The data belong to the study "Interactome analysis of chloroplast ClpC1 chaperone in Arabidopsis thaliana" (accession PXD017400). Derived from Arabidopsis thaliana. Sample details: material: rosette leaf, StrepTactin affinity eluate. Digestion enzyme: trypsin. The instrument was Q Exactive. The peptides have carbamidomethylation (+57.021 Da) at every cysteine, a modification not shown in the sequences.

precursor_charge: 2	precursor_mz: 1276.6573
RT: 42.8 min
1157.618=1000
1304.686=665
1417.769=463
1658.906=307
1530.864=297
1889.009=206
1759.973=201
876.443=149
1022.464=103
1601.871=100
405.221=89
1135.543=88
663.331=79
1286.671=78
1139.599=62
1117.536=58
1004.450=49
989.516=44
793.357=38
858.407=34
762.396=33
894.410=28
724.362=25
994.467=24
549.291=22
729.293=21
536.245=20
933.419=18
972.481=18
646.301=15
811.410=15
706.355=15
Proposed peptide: LYQMQETGALLFPAINVNDSVTK
Estimated confidence: 0.99
Calculated monoisotopic mass: 2551.2992 Da | Precursor error: +0.3 ppm | Explained intensity: 95% | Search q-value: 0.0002 | Organism: Arabidopsis thaliana | Stretches of unproven order: L1-M4, P13-A14, D19-K23
Ions assigned: 536.245 is b4; 549.291 is y5; 646.301 is b5-H2O; 663.331 is y6; 762.396 is y7; 793.357 is b6; 876.443 is y8; 894.410 is b7; 933.419 is b8-H2O; 972.481 is y9-NH3; 989.516 is y9; 994.467 is a9; 1004.450 is b9-H2O; 1022.464 is b9; 1117.536 is b10-H2O; 1135.543 is b10; 1139.599 is y11-H2O; 1157.618 is y11; 1286.671 is y12-H2O; 1304.686 is y12; 1417.769 is y13; 1530.864 is y14; 1601.871 is y15; 1658.906 is y16; 1759.973 is y17; 1889.009 is y18